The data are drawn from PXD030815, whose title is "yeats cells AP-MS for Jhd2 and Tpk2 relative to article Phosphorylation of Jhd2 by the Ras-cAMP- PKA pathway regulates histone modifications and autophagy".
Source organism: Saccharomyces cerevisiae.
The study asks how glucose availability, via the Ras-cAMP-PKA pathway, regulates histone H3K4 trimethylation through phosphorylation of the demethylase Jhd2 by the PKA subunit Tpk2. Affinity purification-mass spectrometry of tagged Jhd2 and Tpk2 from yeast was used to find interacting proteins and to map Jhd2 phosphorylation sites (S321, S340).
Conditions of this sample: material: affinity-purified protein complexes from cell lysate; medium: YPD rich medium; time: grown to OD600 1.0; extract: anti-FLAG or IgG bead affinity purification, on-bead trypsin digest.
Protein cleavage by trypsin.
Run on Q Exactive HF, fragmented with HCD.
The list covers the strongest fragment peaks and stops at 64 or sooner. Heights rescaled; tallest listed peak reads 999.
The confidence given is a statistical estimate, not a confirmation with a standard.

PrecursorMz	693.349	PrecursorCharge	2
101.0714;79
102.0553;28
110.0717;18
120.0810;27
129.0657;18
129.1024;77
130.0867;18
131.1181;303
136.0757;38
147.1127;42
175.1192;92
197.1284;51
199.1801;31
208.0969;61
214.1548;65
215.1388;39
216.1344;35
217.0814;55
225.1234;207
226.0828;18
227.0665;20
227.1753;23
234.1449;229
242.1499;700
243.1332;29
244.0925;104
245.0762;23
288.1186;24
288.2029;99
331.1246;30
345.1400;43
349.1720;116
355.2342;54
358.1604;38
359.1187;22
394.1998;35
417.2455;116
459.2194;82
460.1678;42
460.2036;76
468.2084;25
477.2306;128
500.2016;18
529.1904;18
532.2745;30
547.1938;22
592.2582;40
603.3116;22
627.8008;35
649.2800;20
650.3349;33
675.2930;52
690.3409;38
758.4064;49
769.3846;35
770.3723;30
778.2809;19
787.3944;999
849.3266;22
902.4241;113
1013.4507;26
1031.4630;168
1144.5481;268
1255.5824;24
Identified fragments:
  175.12 y1
  288.20 y2
  417.25 y3
  532.27 y4
  603.31 y5
  690.34 y6
  787.39 y7
  394.20 y7(2+)
  902.42 y8
  1031.46 y9
  1144.55 y10
  242.15 b2
  355.23 b3
  769.38 y7-H2O
  770.37 y7-NH3
  1013.45 y9-H2O
  1255.58 y11-NH3
  627.80 y11-H2O(2+)
  225.12 b2-NH3
  214.15 a2
  215.14 int. IE-CO
  217.08 int. ED-CO
  227.07 int. ED-H2O
  243.13 int. IE
  245.08 int. ED
  358.16 int. IED
  500.20 int. PSADE
  101.07 Q immonium
  102.06 E immonium
Leading candidate: LQIEDPSADELR (0.99)
Modifications: none; Chemical formula: C58H96N16O23; Monoisotopic mass: 1384.6834 Da; Share of listed intensity explained: 64%; Backbone bonds with an ion: 10 of 11; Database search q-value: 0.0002; Precursor neutral mass: 1384.683 Da; Peptide ends: one end was not made by the enzyme; Order not shown by the fragments: L1-Q2